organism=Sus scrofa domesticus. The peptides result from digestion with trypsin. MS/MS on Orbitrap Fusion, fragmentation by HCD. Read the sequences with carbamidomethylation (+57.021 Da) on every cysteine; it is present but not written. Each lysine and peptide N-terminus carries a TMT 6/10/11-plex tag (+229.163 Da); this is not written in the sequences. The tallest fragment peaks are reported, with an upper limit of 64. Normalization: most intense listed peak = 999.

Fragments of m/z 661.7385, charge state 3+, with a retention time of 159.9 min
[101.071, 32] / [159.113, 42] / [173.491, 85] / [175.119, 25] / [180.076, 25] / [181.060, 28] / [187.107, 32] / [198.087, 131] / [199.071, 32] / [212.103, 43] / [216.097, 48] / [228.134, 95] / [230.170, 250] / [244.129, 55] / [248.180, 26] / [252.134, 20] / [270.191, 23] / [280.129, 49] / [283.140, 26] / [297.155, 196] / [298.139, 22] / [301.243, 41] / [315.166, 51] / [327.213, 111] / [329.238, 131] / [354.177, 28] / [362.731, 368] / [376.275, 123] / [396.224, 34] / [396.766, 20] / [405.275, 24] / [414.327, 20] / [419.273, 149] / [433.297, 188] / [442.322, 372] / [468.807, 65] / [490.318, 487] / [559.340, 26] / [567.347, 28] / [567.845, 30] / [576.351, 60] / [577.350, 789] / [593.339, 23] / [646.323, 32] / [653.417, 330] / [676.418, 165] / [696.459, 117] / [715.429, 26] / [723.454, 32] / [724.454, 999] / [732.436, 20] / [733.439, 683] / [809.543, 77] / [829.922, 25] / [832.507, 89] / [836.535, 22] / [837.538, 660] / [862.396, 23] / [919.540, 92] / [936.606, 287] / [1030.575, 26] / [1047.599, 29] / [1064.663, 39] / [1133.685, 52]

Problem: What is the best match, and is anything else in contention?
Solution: {"VLPNAIVQSVGVSGGK": "high, 99%"}

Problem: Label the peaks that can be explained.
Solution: {"101.07": "imm. Q", "159.11": "SV-CO internal", "187.11": "SV internal", "198.09": "QS-H2O internal", "212.10": "PN internal", "216.10": "QS internal", "228.13": "VQ internal", "230.17": "whole tag", "244.13": "SVG internal", "283.14": "PNA internal", "297.16": "VQS-H2O internal", "301.24": "a1", "315.17": "VQS internal", "329.24": "b1", "376.28": "y1", "396.22": "LPNA internal", "414.33": "a2", "433.30": "y2", "442.32": "b2", "490.32": "y3", "559.34": "y4-H2O", "577.35": "y4", "653.42": "b4", "676.42": "y5", "696.46": "a5", "715.43": "y6-H2O", "724.45": "b5", "733.44": "y6", "809.54": "a6", "832.51": "y7", "837.54": "b6", "919.54": "y8", "936.61": "b7", "1030.58": "y9-NH3", "1047.60": "y9", "1064.66": "b8", "1133.69": "b9-H2O"}

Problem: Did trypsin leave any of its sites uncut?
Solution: It has none.

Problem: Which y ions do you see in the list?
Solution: y1, y2, y3, y4, y5, y6, y7, y8 and y9.

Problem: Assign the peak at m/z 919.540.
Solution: For m/z 919.540, the assignment is y8: the last 8 residues (SVGVSGGK), charge 1+.

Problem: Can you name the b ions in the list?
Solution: b1, b2, b4, b5, b6, b7 and b8.